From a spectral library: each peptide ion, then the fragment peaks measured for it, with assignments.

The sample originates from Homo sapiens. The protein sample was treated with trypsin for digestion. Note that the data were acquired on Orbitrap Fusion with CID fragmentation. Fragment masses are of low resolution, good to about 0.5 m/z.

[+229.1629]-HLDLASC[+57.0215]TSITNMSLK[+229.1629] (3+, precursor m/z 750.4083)
m/z: 837.9; Int: 1.00 "b13^2"
m/z: 928.9; Int: 0.57
m/z: 576.5; Int: 0.47 "y3"
m/z: 655.9; Int: 0.45
m/z: 881.4; Int: 0.36
m/z: 599.2; Int: 0.34
m/z: 872.4; Int: 0.34
m/z: 938.0; Int: 0.33 "b15^2"
m/z: 715.4; Int: 0.31 "b11^2"
m/z: 772.4; Int: 0.31
m/z: 1011.1; Int: 0.30
m/z: 376.5; Int: 0.27 "y1"
m/z: 718.7; Int: 0.26
m/z: 922.4; Int: 0.26 "y6"
m/z: 489.5; Int: 0.25 "y2"
m/z: 590.3; Int: 0.23
m/z: 706.2; Int: 0.23 "b11-H2O^2"
m/z: 738.9; Int: 0.21
m/z: 923.7; Int: 0.20
m/z: 763.4; Int: 0.18
m/z: 821.4; Int: 0.17 "y5"
m/z: 729.7; Int: 0.17
m/z: 727.0; Int: 0.15 "y11-H2O^2"
m/z: 707.4; Int: 0.14 "y4"
m/z: 577.7; Int: 0.13
m/z: 732.9; Int: 0.11
m/z: 708.5; Int: 0.11
m/z: 905.2; Int: 0.11
m/z: 608.1; Int: 0.11 "b9^2"
m/z: 724.2; Int: 0.10
m/z: 664.7; Int: 0.09 "b10^2"
m/z: 949.3; Int: 0.09
m/z: 490.8; Int: 0.09
m/z: 822.3; Int: 0.08 "y5 iso1"
m/z: 828.4; Int: 0.07
m/z: 510.1; Int: 0.07
m/z: 564.7; Int: 0.07
m/z: 829.4; Int: 0.07
m/z: 735.5; Int: 0.07
m/z: 779.4; Int: 0.07 "b5"
m/z: 920.1; Int: 0.07
m/z: 823.4; Int: 0.06
m/z: 519.0; Int: 0.06
m/z: 377.4; Int: 0.06 "y1 iso1"
m/z: 885.3; Int: 0.06
m/z: 555.6; Int: 0.05
m/z: 736.4; Int: 0.05
m/z: 734.6; Int: 0.05
m/z: 804.3; Int: 0.05
m/z: 813.3; Int: 0.05
m/z: 692.8; Int: 0.04
m/z: 906.3; Int: 0.04
m/z: 831.1; Int: 0.04
m/z: 644.4; Int: 0.04
m/z: 740.3; Int: 0.04
m/z: 780.5; Int: 0.04 "b5 iso1"
m/z: 866.4; Int: 0.04
m/z: 947.6; Int: 0.04
m/z: 542.6; Int: 0.04
m/z: 689.8; Int: 0.04
m/z: 637.4; Int: 0.04
m/z: 815.2; Int: 0.04
m/z: 824.5; Int: 0.04
m/z: 230.3; Int: 0.04
How sure: firm

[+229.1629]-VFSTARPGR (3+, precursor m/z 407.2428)
m/z: 532.5; Int: 1.00
m/z: 392.7; Int: 0.65
m/z: 401.3; Int: 0.50 "prec-H2O^3"
m/z: 398.4; Int: 0.46
m/z: 385.8; Int: 0.40
m/z: 389.4; Int: 0.38
m/z: 329.2; Int: 0.35 "y3 or b1"
m/z: 446.5; Int: 0.25 "b6^2 or y8^2"
m/z: 358.8; Int: 0.25
m/z: 395.3; Int: 0.21
m/z: 391.3; Int: 0.16
m/z: 397.3; Int: 0.16
m/z: 523.3; Int: 0.14 "b8^2"
m/z: 496.0; Int: 0.13
m/z: 375.3; Int: 0.12
m/z: 539.3; Int: 0.11 "y5-NH3"
m/z: 376.4; Int: 0.10
m/z: 175.1; Int: 0.10 "y1"
m/z: 396.3; Int: 0.09
m/z: 476.3; Int: 0.09 "b2"
m/z: 468.1; Int: 0.09
m/z: 563.3; Int: 0.08 "b3"
m/z: 656.3; Int: 0.08
m/z: 400.2; Int: 0.07
m/z: 474.5; Int: 0.07
m/z: 372.2; Int: 0.07
m/z: 545.4; Int: 0.07
m/z: 639.2; Int: 0.07
m/z: 230.2; Int: 0.06
m/z: 350.0; Int: 0.06
m/z: 301.1; Int: 0.06
m/z: 510.2; Int: 0.06
m/z: 664.3; Int: 0.06 "b4"
m/z: 366.0; Int: 0.06
m/z: 318.4; Int: 0.05
m/z: 524.3; Int: 0.05
m/z: 371.1; Int: 0.05
m/z: 379.0; Int: 0.05
m/z: 377.3; Int: 0.05
m/z: 387.4; Int: 0.05
m/z: 276.5; Int: 0.05
m/z: 646.5; Int: 0.05
m/z: 361.2; Int: 0.04
m/z: 290.2; Int: 0.04
m/z: 509.2; Int: 0.04
m/z: 367.0; Int: 0.04
m/z: 384.0; Int: 0.04
m/z: 363.1; Int: 0.04
m/z: 330.2; Int: 0.04
m/z: 312.2; Int: 0.04
m/z: 504.2; Int: 0.04
m/z: 469.1; Int: 0.04
m/z: 320.2; Int: 0.04
m/z: 373.0; Int: 0.04
m/z: 314.7; Int: 0.04
m/z: 374.1; Int: 0.04
m/z: 310.2; Int: 0.04
m/z: 534.0; Int: 0.04
m/z: 380.0; Int: 0.04
m/z: 477.4; Int: 0.04 "b2 iso1"
m/z: 487.6; Int: 0.04
m/z: 640.2; Int: 0.03
m/z: 323.7; Int: 0.03
m/z: 357.4; Int: 0.03
How sure: firm